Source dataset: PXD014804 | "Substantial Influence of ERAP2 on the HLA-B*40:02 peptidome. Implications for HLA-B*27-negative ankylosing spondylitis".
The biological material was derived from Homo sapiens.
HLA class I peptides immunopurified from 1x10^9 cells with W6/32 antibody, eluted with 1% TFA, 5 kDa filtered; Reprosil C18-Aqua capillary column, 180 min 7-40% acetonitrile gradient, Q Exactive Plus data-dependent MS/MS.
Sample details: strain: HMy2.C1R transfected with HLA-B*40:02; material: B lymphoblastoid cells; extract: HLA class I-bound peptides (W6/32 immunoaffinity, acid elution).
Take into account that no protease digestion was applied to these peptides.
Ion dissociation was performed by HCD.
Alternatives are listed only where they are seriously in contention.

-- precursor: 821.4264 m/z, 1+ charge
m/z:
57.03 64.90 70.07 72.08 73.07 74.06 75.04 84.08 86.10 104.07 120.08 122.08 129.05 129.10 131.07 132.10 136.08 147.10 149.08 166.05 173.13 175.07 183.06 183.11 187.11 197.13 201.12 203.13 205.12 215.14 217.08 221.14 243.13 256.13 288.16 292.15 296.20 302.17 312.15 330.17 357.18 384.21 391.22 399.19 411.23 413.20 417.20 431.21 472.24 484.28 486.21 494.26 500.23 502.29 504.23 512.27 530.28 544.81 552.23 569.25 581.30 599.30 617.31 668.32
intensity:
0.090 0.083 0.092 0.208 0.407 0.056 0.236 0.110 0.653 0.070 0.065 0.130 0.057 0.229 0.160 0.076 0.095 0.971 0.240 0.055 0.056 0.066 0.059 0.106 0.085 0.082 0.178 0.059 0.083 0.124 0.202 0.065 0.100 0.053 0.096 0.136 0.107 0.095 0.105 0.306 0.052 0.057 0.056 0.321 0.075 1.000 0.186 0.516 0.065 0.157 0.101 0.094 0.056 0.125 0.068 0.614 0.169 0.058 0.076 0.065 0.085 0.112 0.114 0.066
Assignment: TDITVSSV (0.50); else LESTVSSV (0.45)
Precursor neutral mass: 820.419 Da
Peak annotations under the best match: 205.12 is y2, 292.15 is y3, 391.22 is y4, 217.08 is b2, 330.17 is b3, 431.21 is b4, 530.28 is b5, 617.31 is b6, 187.11 is y2-H2O, 413.20 is b4-H2O, 512.27 is b5-H2O, 599.30 is b6-H2O, 74.06 is a1, 302.17 is a3, 502.29 is a5, 173.13 is int TV-CO, 175.07 is int SS, 183.11 is int TV-H2O, 197.13 is int IT-H2O, 201.12 is int TV, 215.14 is int IT, 288.16 is int TVS, 72.08 is imm. V, 86.10 is imm. L/I